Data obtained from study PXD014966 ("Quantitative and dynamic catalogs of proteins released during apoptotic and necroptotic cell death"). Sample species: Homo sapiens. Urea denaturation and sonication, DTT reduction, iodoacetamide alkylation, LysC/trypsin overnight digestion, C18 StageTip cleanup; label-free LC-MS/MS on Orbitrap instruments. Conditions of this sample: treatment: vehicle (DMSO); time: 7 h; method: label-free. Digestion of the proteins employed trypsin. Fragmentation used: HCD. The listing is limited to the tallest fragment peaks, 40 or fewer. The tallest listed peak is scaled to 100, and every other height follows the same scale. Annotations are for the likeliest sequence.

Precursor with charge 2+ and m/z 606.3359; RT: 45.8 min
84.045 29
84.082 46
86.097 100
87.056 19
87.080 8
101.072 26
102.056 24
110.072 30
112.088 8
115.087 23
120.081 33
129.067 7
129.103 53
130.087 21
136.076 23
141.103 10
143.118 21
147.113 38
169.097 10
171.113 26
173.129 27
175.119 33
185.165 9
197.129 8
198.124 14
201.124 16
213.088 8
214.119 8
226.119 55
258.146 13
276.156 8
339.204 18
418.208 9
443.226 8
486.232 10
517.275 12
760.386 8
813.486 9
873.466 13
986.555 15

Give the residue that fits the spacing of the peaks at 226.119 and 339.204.
The observed gap, 113.085, agrees with the residue mass of leucine or isoleucine (L/I), 113.084.

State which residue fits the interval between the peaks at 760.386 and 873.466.
Taking the difference yields 113.080, in agreement with leucine or isoleucine (L/I), residue mass 113.084.

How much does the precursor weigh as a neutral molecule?
First m/z − 1.00728, then × 2: 1210.657 Da.

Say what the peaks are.
84.045  immonium E-H2O
84.082  immonium K-NH3
86.097  immonium L/I
87.056  immonium N
101.072  immonium Q
102.056  immonium E
129.103  y1-H2O
130.087  y1-NH3
147.113  y1
198.124  a2
226.119  b2
258.146  y2-H2O
276.156  y2
339.204  b3
760.386  y6
873.466  y7
986.555  y8

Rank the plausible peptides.
PQLLQENLEK
Match probability: 0.99

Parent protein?
Dedicator of cytokinesis protein 2 (DOCK2, Q92608), residues 627 to 636.

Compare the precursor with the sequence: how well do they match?
A theoretical m/z of 606.3352 puts the error at +1.2 ppm.

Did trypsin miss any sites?
Missed sites: 0.